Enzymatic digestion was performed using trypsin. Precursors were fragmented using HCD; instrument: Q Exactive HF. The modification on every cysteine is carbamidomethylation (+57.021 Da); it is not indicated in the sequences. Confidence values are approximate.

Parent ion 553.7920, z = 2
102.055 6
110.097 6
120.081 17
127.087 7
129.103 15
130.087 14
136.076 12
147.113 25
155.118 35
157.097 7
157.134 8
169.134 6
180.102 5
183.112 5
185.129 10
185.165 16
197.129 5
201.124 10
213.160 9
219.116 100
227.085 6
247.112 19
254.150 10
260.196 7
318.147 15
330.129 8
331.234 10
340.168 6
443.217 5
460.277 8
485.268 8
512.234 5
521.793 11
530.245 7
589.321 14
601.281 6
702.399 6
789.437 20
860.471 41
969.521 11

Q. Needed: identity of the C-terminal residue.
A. Lysine, i.e. K.

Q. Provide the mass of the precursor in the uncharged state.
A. 1105.569 Da. Working: subtract the proton mass 1.00728 from the m/z, then multiply by 2.

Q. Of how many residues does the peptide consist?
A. The peptide has 10 residues.

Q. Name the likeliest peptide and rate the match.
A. M(+15.99)VASIEEAIK
Probability correct: 0.99
Also possible: none found

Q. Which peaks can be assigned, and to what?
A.
m/z 102.055: immonium E
m/z 129.103: y1-H2O
m/z 130.087: y1-NH3
m/z 147.113: y1
m/z 157.134: int AI-CO
m/z 183.112: b2-CH4SO
m/z 185.129: int AI
m/z 201.124: int SI
m/z 219.116: a2
m/z 247.112: b2
m/z 254.150: b3-CH4SO
m/z 260.196: y2
m/z 318.147: b3
m/z 330.129: int EEA
m/z 331.234: y3
m/z 460.277: y4
m/z 521.793: p-CH4SO++
m/z 589.321: y5
m/z 702.399: y6
m/z 789.437: y7
m/z 860.471: y8

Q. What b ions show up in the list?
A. b2 and b3.